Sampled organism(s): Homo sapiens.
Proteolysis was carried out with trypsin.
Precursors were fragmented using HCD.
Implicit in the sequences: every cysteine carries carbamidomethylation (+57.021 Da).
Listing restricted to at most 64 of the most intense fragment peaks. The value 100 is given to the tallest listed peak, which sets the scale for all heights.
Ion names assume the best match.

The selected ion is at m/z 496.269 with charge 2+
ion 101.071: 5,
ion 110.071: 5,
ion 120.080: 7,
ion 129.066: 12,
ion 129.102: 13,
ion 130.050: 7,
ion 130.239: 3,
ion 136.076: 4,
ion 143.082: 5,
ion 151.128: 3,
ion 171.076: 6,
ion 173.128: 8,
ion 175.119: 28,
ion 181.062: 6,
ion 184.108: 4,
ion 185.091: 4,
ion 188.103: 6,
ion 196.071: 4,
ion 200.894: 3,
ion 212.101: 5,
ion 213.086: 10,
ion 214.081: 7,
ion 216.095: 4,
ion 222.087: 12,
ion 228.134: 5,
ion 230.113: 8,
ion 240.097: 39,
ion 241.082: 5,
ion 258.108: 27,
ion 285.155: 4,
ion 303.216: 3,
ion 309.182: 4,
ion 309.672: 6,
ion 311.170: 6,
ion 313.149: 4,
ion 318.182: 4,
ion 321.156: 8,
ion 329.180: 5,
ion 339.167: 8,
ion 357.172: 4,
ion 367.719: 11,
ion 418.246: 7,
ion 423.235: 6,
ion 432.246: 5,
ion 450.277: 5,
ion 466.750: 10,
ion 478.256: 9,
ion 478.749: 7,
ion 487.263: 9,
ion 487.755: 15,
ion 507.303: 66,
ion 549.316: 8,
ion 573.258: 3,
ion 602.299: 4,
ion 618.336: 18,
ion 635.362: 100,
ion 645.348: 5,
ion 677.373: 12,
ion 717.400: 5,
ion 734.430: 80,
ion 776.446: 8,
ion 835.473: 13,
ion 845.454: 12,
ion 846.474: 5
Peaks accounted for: 175.119 is y1, 303.216 is y2, 450.277 is y3, 507.303 is y4, 635.362 is y5, 318.182 is y5++, 734.430 is y6, 367.719 is y6++, 835.473 is y7, 418.246 is y7++, 258.108 is b2, 357.172 is b3, 618.336 is y5-NH3, 309.672 is y5-NH3++, 717.400 is y6-NH3, 240.097 is b2-H2O, 241.082 is b2-NH3, 339.167 is b3-H2O, 129.066 is a1, 230.113 is a2, 329.180 is a3, 487.263 is precursor-H2O++, 487.755 is precursor-NH3++, 228.134 is VQ internal, 285.155 is VQG internal, 101.071 is imm Q, 120.080 is imm F
Matches: {"(ac)-NTVQGFKR": "99%"}
Formula: C43H70N14O13
Explained intensity: 68%
Bond coverage: 7 of 7
Source protein: Heat shock 70 kDa protein 4 (HSPA4, P34932)
Protein's organism: Homo sapiens
Precursor neutral mass: 990.523 Da